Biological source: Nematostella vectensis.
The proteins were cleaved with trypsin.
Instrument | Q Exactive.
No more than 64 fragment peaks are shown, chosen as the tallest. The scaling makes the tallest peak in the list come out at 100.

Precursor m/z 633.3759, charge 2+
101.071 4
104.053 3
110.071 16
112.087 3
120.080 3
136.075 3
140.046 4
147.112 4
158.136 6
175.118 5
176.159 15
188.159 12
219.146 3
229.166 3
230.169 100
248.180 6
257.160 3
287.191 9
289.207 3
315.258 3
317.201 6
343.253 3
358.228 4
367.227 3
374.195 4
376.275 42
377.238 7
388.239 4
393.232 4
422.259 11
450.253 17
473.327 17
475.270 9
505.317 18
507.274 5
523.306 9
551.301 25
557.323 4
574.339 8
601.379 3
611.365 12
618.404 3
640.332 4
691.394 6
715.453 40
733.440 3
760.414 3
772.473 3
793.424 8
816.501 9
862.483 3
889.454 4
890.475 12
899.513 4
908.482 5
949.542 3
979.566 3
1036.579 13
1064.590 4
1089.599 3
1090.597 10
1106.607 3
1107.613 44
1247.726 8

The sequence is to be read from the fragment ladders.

Precursor neutral mass is 1264.737 Da (m/z 633.3759, charge state 2+).

The y-ion series, read from the C-terminus, with a start of 19.018 (water plus a proton):
y1 376.275: +357.257 = K(+229.16)
y2 505.317: +129.042 = E
y3 618.404: +113.087 = L/I
y4 715.453: +97.049 = P
y5 816.501: +101.048 = T
y6 979.566: +163.065 = Y
Gap from the last y ion to MH+: 286.18 = G with the terminal +229.16

b fragments, read from the N-terminus, starting with one proton (1.007):
b1 287.191: +286.184 = G with the terminal +229.16
b2 450.253: +163.062 = Y
b3 551.301: +101.048 = T
b ion 890.475: +339.174 = residues left unassigned
Subtract the last b ion from the whole peptide (MH+, less water): 357.26 = K(+229.16)

The assignment is [TMT6plex]-GYTPLEK[TMT6plex], and calculation gives its mass as 1264.743 Da. Caveat: nothing in these steps tells L from I.

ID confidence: fairly confident, 90%
Peaks accounted for:
136.075	Imm-Y
230.169	whole tag
287.191	b1
358.228	y4^2
376.275	y1
422.259	a2
450.253	b2
505.317	y2
523.306	a3
551.301	b3
601.379	y3-17
618.404	y3
715.453	y4
816.501	y5
862.483	a6
890.475	b6
979.566	y6